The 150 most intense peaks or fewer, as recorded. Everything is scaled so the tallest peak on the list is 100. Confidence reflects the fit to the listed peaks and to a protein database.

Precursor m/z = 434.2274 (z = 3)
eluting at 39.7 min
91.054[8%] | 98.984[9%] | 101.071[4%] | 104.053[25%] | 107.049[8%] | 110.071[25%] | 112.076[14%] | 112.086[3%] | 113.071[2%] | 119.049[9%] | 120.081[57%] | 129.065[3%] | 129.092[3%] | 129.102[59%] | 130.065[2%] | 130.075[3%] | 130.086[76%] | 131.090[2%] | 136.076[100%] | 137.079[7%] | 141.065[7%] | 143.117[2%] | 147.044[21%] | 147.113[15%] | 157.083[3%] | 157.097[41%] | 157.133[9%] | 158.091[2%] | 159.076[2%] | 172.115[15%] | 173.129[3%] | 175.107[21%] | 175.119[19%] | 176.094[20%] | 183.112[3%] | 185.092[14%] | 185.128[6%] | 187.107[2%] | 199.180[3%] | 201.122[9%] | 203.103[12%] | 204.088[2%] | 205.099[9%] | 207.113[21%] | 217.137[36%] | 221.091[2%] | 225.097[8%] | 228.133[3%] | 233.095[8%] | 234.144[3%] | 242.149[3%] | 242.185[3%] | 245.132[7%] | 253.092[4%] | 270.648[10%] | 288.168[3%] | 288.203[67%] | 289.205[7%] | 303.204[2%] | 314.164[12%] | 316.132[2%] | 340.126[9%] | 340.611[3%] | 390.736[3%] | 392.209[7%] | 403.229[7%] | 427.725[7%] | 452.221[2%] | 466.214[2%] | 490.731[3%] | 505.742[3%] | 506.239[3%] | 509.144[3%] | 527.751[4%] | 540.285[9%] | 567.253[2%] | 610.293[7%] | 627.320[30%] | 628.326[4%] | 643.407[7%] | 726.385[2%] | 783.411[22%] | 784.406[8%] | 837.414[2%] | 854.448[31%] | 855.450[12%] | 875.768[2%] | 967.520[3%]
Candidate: TTMLAGVSHDLR, 99%
Formula: C54H93N17O18S; Precursor mass error: -0.1 ppm; Share of listed intensity explained: 35%; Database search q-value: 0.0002; Neutral mass: 1299.660 Da; Order taken from the database: M3-L4
Assigned peaks: 104.05 immonium M; 110.07 immonium H; 112.09 immonium R-NH3; 158.09 y1-NH3; 175.11 a2; 175.12 y1; 185.09 b2-H2O; 203.10 b2; 228.13 int AGV; 242.15 int LAG; 270.65 y4++; 288.20 y2; 289.21 y2 13C; 314.16 y5++; 316.13 b3-H2O; 340.13 int SHD; 392.21 y7++; 403.23 y3; 427.73 y8++; 540.29 y4; 610.29 y5-NH3; 627.32 y5; 628.33 y5 13C; 726.39 y6; 783.41 y7; 837.41 y8-NH3; 854.45 y8; 855.45 y8 13C

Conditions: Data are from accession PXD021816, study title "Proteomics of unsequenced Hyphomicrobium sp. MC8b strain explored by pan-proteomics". The biological source of the sample is Hyphomicrobium sp. MC8b. Cleaved with trypsin. Run on Q Exactive HF.